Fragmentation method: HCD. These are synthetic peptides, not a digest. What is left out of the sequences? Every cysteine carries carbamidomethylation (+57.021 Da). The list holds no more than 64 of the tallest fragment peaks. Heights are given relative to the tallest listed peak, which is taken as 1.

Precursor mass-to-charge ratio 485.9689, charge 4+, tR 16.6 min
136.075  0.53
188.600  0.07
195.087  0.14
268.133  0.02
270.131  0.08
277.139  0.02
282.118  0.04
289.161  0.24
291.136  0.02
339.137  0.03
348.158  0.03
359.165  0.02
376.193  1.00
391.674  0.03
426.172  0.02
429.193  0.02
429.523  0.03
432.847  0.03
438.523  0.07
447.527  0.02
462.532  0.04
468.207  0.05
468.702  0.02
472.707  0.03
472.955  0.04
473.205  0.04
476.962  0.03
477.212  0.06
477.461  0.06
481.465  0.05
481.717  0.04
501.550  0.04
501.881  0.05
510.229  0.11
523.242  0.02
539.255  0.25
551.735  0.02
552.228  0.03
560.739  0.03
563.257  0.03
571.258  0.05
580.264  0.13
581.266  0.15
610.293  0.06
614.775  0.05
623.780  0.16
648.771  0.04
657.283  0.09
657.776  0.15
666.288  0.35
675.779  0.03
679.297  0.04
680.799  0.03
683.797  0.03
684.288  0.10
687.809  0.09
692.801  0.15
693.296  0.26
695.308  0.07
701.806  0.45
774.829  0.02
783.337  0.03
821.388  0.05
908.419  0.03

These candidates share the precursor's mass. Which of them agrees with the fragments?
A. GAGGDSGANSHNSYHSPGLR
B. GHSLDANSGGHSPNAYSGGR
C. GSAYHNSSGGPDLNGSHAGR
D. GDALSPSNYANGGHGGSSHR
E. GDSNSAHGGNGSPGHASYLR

The answer is B, GHSLDANSGGHSPNAYSGGR. Matched b and y ions by option: 0 for A, 25 for B, 1 for C, 2 for D and 1 for E.

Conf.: very high, 99%
Labelled peaks: 289.161 -> y3, 376.193 -> y4, 188.600 -> y4++, 539.255 -> y5, 270.131 -> y5++, 610.293 -> y6, 821.388 -> y8, 908.419 -> y9, 523.242 -> y10++, 580.264 -> y12++, 623.780 -> y13++, 680.799 -> y14++, 195.087 -> b2, 282.118 -> b3, 510.229 -> b5, 581.266 -> b6, 291.136 -> b6++, 695.308 -> b7, 348.158 -> b7++, 391.674 -> b8++, 560.739 -> b12++, 666.288 -> b14++, 701.806 -> b15++, 468.207 -> b15+++, 783.337 -> b16++, 359.165 -> y4-NH3, 571.258 -> y12-H2O++, 614.775 -> y13-H2O++, 563.257 -> b6-H2O, 551.735 -> b12-H2O++, 552.228 -> b12-NH3++, 657.283 -> b14-H2O++, 657.776 -> b14-NH3++, 692.801 -> b15-H2O++, 693.296 -> b15-NH3++, 774.829 -> b16-NH3++, 481.465 -> p-H2O++++, 481.717 -> p-NH3++++, 339.137 -> int. SGGH, 136.075 -> imm Y